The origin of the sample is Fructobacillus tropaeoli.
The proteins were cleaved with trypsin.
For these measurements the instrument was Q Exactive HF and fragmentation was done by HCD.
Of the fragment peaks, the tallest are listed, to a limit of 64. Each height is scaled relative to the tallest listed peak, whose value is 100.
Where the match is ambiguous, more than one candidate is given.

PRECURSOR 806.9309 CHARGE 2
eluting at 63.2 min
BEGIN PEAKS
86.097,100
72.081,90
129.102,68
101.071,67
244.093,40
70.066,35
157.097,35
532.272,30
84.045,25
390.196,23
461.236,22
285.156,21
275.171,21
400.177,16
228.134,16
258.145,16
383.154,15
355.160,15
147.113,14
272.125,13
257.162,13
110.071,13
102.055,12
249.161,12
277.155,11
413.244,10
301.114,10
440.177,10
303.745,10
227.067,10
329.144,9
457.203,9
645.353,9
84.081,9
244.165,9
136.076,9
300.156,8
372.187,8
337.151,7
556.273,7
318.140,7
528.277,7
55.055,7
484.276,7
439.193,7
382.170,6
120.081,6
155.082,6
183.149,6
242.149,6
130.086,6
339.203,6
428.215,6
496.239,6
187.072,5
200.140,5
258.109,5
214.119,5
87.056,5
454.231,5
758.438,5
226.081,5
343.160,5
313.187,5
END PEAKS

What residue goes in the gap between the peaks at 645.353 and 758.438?
Here the gap is 113.085, a match for leucine or isoleucine (L/I) with its residue mass of 113.084.

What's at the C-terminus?
Lysine, symbol K.

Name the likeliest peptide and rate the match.
GVQDGVLADLLAADQK
Confidence: 0.99
Lower-ranked matches: none

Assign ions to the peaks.
immonium V at 72.08, immonium Q-NH3 at 84.05, immonium K-NH3 at 84.08, immonium L/I at 86.10, immonium Q at 101.07, a2 at 129.10, y1-NH3 at 130.09, y1 at 147.11, b2 at 157.10, internal AD at 187.07, internal VQ-CO at 200.14, internal VQ at 228.13, internal QD at 244.09, a3 at 257.16, internal AAD at 258.11, y2-NH3 at 258.15, internal DGV at 272.13, y2 at 275.17, b3 at 285.16, internal LAD at 300.16, internal QDG at 301.11, internal VQD at 343.16, y3-H2O at 372.19, b4-H2O at 382.17, b4-NH3 at 383.15, y3 at 390.20, b5-H2O at 439.19, b5-NH3 at 440.18, b5 at 457.20, y4 at 461.24, a6 at 528.28, y5 at 532.27, b6 at 556.27, y6 at 645.35, y7 at 758.44

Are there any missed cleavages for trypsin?
No.

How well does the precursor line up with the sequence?
m/z (calc) = 806.9307; error = +0.3 ppm.